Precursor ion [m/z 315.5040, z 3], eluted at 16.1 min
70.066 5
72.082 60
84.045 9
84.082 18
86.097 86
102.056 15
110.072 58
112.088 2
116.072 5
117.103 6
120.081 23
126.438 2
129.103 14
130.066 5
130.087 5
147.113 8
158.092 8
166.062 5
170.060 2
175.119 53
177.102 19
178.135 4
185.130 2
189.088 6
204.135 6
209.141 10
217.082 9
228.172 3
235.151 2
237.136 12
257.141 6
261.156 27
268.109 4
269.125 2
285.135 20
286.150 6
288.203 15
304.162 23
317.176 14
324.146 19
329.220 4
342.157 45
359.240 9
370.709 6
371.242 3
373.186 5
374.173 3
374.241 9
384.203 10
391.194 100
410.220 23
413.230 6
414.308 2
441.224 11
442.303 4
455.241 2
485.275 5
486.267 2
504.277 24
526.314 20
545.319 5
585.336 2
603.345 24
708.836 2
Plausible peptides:
1. GFHVLSER	99%
Modified residues: none; Molecular formula: C42H65N13O12; Explained intensity: 74%; Bonds covered: 6 of 7; Source protein: CNH domain-containing protein (SMACR_02300, A0A8S9A1D7)
Peak assignments: 72.082 (immonium V), 84.045 (immonium E-H2O), 86.097 (immonium L/I), 102.056 (immonium E), 110.072 (immonium H), 112.088 (immonium R-NH3), 120.081 (immonium F), 158.092 (y1-NH3), 175.119 (y1), 177.102 (a2), 189.088 (SE-CO internal), 209.141 (HV-CO internal), 217.082 (SE internal), 237.136 (HV internal), 257.141 (FH-CO internal), 285.135 (FH internal), 286.150 (y2-H2O), 304.162 (y2), 324.146 (b3-H2O), 342.157 (b3), 370.709 (y6++), 373.186 (y3-H2O), 384.203 (FHV internal), 391.194 (y3), 413.230 (a4), 441.224 (b4), 486.267 (y4-H2O), 504.277 (y4), 585.336 (y5-H2O), 603.345 (y5)
Likely also present: KVTLELGGK (3+, m/z 315.53): 147.113 (y1), 204.135 (y2), 228.172 (b2), 261.156 (y3), 329.220 (b3), 374.241 (y4), 442.303 (b4)

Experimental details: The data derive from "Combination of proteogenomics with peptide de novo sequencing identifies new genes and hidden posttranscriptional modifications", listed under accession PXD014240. The analysed material came from Sordaria macrospora. Sample details: strain: R19027 (wild type); genotype: wild type; genome: PRJNA391581; material: mycelium; time: 7 days; medium: BMM liquid medium; method: trypsin digestion, pH 8. The digest was prepared with trypsin.